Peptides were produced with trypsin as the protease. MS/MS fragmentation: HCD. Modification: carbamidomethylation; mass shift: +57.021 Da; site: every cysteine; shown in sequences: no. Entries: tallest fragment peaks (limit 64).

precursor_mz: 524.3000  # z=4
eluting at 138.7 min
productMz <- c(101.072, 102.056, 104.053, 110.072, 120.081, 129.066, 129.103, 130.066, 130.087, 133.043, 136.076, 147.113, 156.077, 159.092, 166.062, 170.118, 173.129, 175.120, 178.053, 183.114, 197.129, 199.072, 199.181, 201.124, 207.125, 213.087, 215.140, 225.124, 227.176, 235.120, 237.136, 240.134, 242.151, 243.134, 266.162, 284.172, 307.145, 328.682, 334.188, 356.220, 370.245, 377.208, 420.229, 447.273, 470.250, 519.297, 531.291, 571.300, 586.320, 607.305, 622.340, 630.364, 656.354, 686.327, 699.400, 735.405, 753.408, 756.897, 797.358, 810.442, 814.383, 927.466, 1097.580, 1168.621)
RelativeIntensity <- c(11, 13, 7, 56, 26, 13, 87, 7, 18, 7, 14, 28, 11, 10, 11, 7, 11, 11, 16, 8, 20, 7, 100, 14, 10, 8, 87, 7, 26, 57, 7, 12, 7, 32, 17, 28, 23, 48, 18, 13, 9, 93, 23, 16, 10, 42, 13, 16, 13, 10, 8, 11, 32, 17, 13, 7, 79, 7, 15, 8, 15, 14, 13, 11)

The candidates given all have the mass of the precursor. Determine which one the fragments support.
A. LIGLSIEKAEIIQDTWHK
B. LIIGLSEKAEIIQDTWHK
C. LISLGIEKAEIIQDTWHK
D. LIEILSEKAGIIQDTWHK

Pick D, LIEILSEKAGIIQDTWHK. Compare the matched b and y ions: 8 for A, 8 for B, 8 for C and 12 for D.

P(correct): 90%
Matched peaks:
| m/z | ion |
|---|---|
| 199.181 | a2 |
| 129.103 | y1-H2O |
| 110.072 | imm. H |
| 519.297 | b10-NH3++ |
| 147.113 | y1 |
| 284.172 | y2 |
| 227.176 | b2 |
| 130.087 | y1-NH3 |
| 266.162 | y2-H2O |
| 686.327 | y5 |
| 571.300 | y4 |
| 797.358 | y6-NH3 |
| 814.383 | y6 |
| 927.466 | y7 |
| 1097.580 | y9 |
| 102.056 | imm. E |
| 356.220 | b3 |
| 101.072 | imm. Q |
| 1168.621 | y10 |
| 159.092 | imm. W |
| 470.250 | y3 |
| 370.245 | int(KAGI) |
| 242.151 | int(AGI) |
| 756.897 | y13++ |